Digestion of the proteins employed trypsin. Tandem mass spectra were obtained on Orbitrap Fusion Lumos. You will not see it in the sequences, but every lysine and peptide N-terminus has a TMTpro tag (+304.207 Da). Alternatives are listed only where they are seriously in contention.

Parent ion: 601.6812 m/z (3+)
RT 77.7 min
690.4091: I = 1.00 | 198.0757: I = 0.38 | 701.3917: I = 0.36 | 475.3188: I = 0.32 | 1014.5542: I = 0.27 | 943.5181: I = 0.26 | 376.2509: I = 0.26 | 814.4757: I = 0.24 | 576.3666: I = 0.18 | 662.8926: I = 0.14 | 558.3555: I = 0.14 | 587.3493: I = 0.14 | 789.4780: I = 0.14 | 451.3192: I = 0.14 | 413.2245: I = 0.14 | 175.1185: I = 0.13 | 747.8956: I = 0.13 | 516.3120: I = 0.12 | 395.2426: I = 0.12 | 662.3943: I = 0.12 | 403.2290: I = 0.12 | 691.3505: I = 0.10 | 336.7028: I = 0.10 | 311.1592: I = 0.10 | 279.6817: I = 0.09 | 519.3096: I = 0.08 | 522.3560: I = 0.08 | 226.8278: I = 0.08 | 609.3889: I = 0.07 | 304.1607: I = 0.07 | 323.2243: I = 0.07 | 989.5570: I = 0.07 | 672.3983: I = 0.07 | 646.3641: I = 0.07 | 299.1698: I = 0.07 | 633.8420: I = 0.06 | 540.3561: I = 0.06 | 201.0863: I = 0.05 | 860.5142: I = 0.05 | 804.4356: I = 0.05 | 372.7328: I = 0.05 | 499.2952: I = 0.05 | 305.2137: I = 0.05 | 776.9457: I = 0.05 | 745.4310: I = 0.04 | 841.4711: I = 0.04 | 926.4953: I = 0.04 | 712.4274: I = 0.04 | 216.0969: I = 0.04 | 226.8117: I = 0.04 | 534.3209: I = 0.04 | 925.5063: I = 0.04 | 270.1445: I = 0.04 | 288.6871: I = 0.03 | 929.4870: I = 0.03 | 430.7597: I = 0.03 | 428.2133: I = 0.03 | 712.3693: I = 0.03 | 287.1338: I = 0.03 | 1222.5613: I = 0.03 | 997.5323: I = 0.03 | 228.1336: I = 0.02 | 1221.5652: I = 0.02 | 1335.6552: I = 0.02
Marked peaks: 175.12 -> y1 | 201.09 -> int(AE) | 216.10 -> int(TN) | 228.13 -> int(LN) | 287.13 -> y2-NH3 | 299.17 -> int(LNA) | 304.16 -> y2 | 305.21 -> cleaved tag | 376.25 -> b1 | 403.23 -> y3 | 428.21 -> int(AELN) | 475.32 -> b2 | 516.31 -> y4 | 558.36 -> b3-H2O | 576.37 -> b3 | 587.35 -> y5 | 672.40 -> b4-H2O | 690.41 -> b4 | 701.39 -> y6 | 789.48 -> b5 | 814.48 -> y7 | 860.51 -> b6 | 925.51 -> y8-H2O | 926.50 -> y8-NH3 | 943.52 -> y8 | 989.56 -> b7 | 997.53 -> y9-NH3 | 1014.55 -> y9
Best hit: AVTNVAELNALVER
Confidence in the match: 0.99
Alternative assignments: none
Monoisotopic mass: 1802.0223 Da | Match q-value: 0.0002